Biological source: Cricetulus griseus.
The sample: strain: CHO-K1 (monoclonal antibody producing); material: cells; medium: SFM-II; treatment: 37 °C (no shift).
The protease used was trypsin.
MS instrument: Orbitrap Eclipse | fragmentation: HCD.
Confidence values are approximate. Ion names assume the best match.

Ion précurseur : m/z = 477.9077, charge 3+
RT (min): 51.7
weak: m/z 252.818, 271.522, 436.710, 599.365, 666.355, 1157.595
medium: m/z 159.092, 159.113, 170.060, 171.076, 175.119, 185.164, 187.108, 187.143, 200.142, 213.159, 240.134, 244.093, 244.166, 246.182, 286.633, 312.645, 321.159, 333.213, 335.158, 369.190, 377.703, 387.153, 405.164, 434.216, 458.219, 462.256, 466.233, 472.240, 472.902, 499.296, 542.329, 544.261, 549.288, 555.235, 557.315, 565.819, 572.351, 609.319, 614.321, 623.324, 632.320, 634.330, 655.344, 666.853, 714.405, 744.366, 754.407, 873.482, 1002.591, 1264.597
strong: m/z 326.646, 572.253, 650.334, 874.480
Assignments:
imm(W): 159.092
internal SV-CO: 159.113
internal SV: 187.108
y_2: 246.182
b_4++: 286.633
b_5-NH3++: 326.646
y_3: 333.213
b_5++: 335.158
internal TSES: 405.164
b_3: 458.219
y_4: 462.256
p-NH3+++: 472.240
a_4: 544.261
y_5: 549.288
b_4-NH3: 555.235
y_10++: 565.819
b_4: 572.253
y_11-H2O++: 614.321
y_11++: 623.324
y_6-H2O: 632.320
y_6: 650.334
Candidates, best first:
#1 WDRNPLTSESVK (prob. 0.90)
PTMs: none
Chemical formula: C62H98N18O21
Explained intensity: 52%
Protein: Phosphoglucomutase-2 (Pgm2, G3IFE7)
Species: Cricetulus griseus
Neutral mass: 1430.701 Da